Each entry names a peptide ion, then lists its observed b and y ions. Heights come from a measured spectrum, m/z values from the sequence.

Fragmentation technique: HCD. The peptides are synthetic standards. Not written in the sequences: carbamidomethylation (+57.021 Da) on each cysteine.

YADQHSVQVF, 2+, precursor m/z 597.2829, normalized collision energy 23
166.086 | 33% y1,
235.108 | 9% b2,
265.155 | 42% y2,
350.135 | 2% b3,
393.213 | 6% y3,
401.180 | 2% b7²⁺,
465.209 | 91% b8²⁺,
478.193 | 1% b4,
514.743 | 68% b9²⁺,
615.252 | 4% b5,
702.284 | 3% b6,
716.373 | 2% y6,
801.353 | 21% b7,
844.431 | 1% y7,
929.411 | 100% b8,
959.458 | 11% y8,
1028.480 | 38% b9,
1030.495 | 4% y9

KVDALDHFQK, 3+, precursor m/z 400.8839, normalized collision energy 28
147.113 | 42% y1,
228.171 | 6% b2,
275.171 | 14% y2,
280.153 | 51% y4²⁺,
337.666 | 14% y5²⁺,
343.198 | 8% b3,
390.206 | 23% b7²⁺,
394.208 | 21% y6²⁺,
414.235 | 18% b4,
422.240 | 49% y3,
429.727 | 46% y7²⁺,
463.740 | 11% b8²⁺,
487.241 | 99% y8²⁺,
527.319 | 7% b5,
527.769 | 21% b9²⁺,
536.775 | 100% y9²⁺,
559.299 | 41% y4,
642.346 | 25% b6,
674.326 | 61% y5,
779.405 | 13% b7,
787.410 | 30% y6,
858.447 | 28% y7,
973.474 | 28% y8

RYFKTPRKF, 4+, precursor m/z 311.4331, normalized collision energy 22
166.086 | 11% y1,
259.497 | 3% y6³⁺,
274.171 | 25% y4²⁺,
294.181 | 2% y2,
298.171 | 4% b4²⁺,
308.520 | 12% y7³⁺,
317.184 | 15% b7³⁺,
320.172 | 100% b2,
324.695 | 56% y5²⁺,
348.695 | 14% b5²⁺,
359.882 | 31% b8³⁺,
362.875 | 3% y8³⁺,
388.742 | 49% y6²⁺,
450.282 | 2% y3,
462.277 | 12% y7²⁺,
467.240 | 38% b3,
475.272 | 3% b7²⁺,
543.808 | 2% y8²⁺,
547.335 | 41% y4,
595.335 | 14% b4,
648.383 | 18% y5